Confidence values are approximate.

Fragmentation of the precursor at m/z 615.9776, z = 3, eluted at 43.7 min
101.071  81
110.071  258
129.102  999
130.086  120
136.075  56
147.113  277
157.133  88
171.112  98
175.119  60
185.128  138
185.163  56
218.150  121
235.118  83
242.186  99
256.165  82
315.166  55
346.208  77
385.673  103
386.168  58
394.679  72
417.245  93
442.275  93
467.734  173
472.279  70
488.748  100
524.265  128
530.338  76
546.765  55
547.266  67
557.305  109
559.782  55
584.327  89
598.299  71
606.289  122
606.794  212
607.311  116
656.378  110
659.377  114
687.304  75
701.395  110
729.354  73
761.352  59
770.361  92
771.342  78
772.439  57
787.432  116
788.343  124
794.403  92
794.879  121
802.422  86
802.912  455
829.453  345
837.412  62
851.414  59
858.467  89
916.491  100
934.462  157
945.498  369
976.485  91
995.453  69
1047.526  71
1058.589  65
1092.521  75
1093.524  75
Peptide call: NKDTNNTLSAQELAAQK, 90%
Formula: C75H128N24O30
Bond coverage: 9 of 16
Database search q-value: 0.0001
Protein match: Endonuclease MutS2 (mutS2, A0A3E4KXJ0)
Position in protein: 661-677
Measured neutral mass: 1844.911 Da
Fragment matches: 147.113 = y_1 +K | 346.208 = y_3 +AQ | 417.245 = y_4 +A | 659.377 = y_6 +EL | 787.432 = y_7 +Q | 858.467 = y_8 +A | 945.498 = y_9 +S | 1058.589 = y_10 +L | 687.304 = b_6 | 788.343 = b_7 +T | 394.679 = b_7++ | 129.102 = y_1-H2O | 130.086 = y_1-NH3 | 385.673 = b_7-H2O++ | 386.168 = b_7-NH3++ | 101.071 = immonium Q
Probably co-isolated: LAAM[Oxidation]GAQNAQLK/2 at m/z 616.33, with 185.128 = b_2 | 256.165 = b_3 | 701.395 = y_6 | 829.453 = y_8 | 976.485 = y_9 | 1047.526 = y_10

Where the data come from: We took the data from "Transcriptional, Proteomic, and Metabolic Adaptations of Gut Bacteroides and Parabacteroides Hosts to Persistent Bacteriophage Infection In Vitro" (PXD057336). Pellets and lyophilized supernatants were lysed in SDS/TEAB, reduced with DTT, alkylated with IAA and trypsin-digested on S-Trap columns. 1D nanoLC-MS/MS ran on a 75 cm C18 column with a 140 min gradient on an Orbitrap Exploris 480, top-15 DDA. Peptides were generated by digestion with trypsin. Tandem mass spectra were obtained on Orbitrap Exploris 480 by means of HCD fragmentation.